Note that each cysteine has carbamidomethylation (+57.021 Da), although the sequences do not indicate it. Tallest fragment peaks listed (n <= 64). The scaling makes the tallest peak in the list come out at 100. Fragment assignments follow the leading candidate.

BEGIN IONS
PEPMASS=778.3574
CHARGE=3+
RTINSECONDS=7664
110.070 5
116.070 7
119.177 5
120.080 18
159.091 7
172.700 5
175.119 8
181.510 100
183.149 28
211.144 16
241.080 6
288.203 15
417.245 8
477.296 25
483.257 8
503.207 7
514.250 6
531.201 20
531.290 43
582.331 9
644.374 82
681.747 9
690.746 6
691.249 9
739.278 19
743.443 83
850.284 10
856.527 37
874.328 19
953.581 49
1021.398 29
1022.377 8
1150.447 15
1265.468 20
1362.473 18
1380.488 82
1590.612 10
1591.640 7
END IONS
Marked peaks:
m/z 175.119: y1
m/z 288.203: y2
m/z 417.245: y3
m/z 531.290: y4
m/z 644.374: y5
m/z 743.443: y6
m/z 856.527: y7
m/z 953.581: y8
m/z 477.296: y8++
m/z 531.201: b4
m/z 874.328: b7
m/z 1021.398: b8
m/z 1150.447: b9
m/z 1265.468: b10
m/z 1380.488: b11
m/z 690.746: b11++
m/z 739.278: b12++
m/z 1590.612: b13
m/z 1362.473: b11-H2O
m/z 681.747: b11-H2O++
m/z 503.207: a4
m/z 183.149: int PL-CO
m/z 211.144: int PL
m/z 110.070: imm(H)
m/z 120.080: imm(F)
m/z 691.249: b11++ M+1
Hits:
- N[Deamidated]MFHPMDFEDDPLVLNEIR [confident, 98%]
PTMs: deamidation on N1; Monoisotopic mass: 2332.0504 Da; Cleavages seen: 13 of 18; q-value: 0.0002; Residues whose order the peaks leave open: N1-H4, P5-D7

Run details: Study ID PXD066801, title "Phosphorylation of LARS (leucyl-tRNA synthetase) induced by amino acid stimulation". Sample: Homo sapiens. The sample: strain: HEK293T; material: cells; genotype: overexpression of FLAG-tagged LARS; extract: anti-FLAG affinity purification, in-gel digest of LARS band. The digesting enzyme was trypsin. MS used: Orbitrap Eclipse.